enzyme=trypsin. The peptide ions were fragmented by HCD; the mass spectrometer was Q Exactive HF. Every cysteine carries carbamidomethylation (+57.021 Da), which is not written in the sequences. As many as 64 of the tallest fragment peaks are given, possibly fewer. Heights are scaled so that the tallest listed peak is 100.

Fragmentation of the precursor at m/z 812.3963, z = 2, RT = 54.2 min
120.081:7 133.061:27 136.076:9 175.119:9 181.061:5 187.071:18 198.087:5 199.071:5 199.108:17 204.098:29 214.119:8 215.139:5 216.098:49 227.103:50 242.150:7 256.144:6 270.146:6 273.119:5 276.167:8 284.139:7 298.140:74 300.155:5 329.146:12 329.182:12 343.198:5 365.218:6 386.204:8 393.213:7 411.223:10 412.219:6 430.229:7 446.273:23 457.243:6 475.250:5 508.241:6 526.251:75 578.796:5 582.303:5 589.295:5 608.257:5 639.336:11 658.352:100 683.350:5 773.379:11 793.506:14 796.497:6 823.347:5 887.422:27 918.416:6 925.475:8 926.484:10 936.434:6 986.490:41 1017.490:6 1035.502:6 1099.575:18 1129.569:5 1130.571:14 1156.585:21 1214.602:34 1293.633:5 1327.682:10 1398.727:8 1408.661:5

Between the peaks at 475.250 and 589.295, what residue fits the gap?
The spacing of 114.045 matches asparagine (N), whose residue mass is 114.043.

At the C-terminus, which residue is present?
N, asparagine.

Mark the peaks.
y1 +N 133.061; y2 +A 204.098; y5 +TGL 475.250; y6 +N 589.295; b2 +SQ 216.098; b3 +L 329.182; b4 +T 430.229; b7 +YDD 823.347; b8 +I 936.434; b9 +V 1035.502; y2-NH3 187.071; y3-NH3 300.155; y5-H2O 457.243; b2-H2O 198.087; b2-NH3 199.071; b4-H2O 412.219; b8-H2O 918.416; b9-H2O 1017.490; int(GLA) 242.150; int(NTG) 273.119; int(QLT) 343.198; int(NTGL) 386.204; imm. Y 136.076

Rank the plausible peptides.
SQLTYDDIVNTGLAN (prob. 99%)

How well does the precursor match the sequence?
Calculation gives m/z 812.3967, hence an error of -0.5 ppm.